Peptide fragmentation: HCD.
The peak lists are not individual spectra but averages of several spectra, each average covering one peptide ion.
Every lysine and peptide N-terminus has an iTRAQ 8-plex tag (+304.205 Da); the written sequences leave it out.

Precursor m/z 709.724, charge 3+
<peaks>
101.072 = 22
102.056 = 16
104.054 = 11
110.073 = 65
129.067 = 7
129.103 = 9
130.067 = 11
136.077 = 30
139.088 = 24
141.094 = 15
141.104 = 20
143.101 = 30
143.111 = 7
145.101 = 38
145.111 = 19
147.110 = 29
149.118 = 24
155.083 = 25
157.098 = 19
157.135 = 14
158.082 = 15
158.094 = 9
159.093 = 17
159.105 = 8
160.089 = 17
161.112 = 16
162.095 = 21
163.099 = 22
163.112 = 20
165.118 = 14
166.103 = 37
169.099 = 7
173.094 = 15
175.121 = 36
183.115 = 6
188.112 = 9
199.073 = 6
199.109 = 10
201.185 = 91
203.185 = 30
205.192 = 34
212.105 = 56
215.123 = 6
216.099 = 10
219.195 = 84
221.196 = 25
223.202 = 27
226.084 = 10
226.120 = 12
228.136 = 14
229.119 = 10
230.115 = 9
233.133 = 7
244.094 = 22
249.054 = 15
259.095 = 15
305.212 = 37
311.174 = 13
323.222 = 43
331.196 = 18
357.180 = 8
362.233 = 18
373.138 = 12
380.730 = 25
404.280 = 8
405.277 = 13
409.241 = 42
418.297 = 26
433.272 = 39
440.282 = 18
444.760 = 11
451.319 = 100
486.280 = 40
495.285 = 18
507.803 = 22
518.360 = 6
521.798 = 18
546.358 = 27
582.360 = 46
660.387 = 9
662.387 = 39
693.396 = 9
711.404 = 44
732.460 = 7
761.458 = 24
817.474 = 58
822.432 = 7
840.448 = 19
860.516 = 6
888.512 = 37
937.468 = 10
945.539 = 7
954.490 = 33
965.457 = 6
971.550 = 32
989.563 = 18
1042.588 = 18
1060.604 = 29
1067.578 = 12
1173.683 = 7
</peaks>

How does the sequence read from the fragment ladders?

Precursor (3+) at m/z 709.724: neutral mass 2126.150 Da.

The y ions, taken from the C-terminus, build up from water plus a proton (19.018):
y1 451.319: +432.301 = K(+304.21)
y2 582.360: +131.041 = M
y3 711.404: +129.044 = E
y4 840.448: +129.044 = E
y5 954.490: +114.042 = N
y6 1067.578: +113.088 = L/I
From the final y ion to the whole peptide (MH+): 1059.58 = a gap (residues unknown)

With a proton (1.007) as the starting point, the b ladder from the N-terminus reads:
b1 362.233: +361.226 = G with the terminal +304.21
b2 433.272: +71.039 = A
b3 546.358: +113.086 = L/I
b ion 817.474: +271.116 = possibly D + R
b ion 888.512: +71.038 = A
b ion 989.563: +101.051 = T
b ion 1060.604: +71.041 = A
b ion 1173.683: +113.079 = L/I

From these steps alone: GAL<gap 271.116>ATALNEEMK. L stands for leucine or isoleucine, which have the same mass.

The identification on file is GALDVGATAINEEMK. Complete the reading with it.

271.116: DVG, 271.117 by calculation
Peptide mass: 2126.150 Da (calculated).

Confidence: very strong, 99%
Ions assigned:
y1: 451.32
y2: 582.36
y3: 711.40
y4: 840.45
y5: 954.49
y6: 1067.58
b1: 362.23
b2: 433.27
b3: 546.36
b6: 817.47
b7: 888.51
b8: 989.56
b9: 1060.60
b10: 1173.68
y3-H2O: 693.40
y4-H2O: 822.43
y5-NH3: 937.47
b8-H2O: 971.55
b9-H2O: 1042.59
a2: 405.28
a3: 518.36
a7: 860.52
GAT-H2O internal: 212.11
VGA internal: 228.14
GAT internal: 230.12
INE internal: 357.18
NEE internal: 373.14
imm E: 102.06
imm M: 104.05
cleaved tag: 305.21